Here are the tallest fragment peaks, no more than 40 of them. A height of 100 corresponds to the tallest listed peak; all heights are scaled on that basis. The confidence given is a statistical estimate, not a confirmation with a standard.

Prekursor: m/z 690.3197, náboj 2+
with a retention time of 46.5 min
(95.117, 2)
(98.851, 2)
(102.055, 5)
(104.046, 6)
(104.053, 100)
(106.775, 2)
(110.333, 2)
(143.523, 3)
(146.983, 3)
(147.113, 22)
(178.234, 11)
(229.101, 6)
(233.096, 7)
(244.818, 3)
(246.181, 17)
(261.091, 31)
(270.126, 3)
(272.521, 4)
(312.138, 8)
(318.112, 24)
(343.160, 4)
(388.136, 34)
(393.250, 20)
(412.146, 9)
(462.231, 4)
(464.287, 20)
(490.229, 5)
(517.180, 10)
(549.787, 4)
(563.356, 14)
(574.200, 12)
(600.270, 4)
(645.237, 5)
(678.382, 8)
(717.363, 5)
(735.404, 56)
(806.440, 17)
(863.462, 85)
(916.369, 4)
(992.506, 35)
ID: C[Pyro-carbamidomethyl]LMEGAGDVAFVK
Certainty: likely, 70%
Alternatives: another sequence or form - long shot, 30%
Matched peaks:
ion	m/z
y1	147.113
y2	246.181
y3	393.250
y4	464.287
y5	563.356
y6	678.382
y7	735.404
y8	806.440
y9	863.462
y10	992.506
b3	388.136
b4	517.180
b5	574.200
b6	645.237
a2	229.101
internal ME-CO	233.096
internal ME	261.091
internal MEG	318.112
internal AGDV	343.160
Imm-E	102.055
Imm-M	104.053

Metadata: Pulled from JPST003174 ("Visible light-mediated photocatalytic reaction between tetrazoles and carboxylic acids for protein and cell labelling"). Recorded for this sample: material: bovine serum albumin protein. Digestion protease: trypsin. The peptide ions were fragmented by HCD.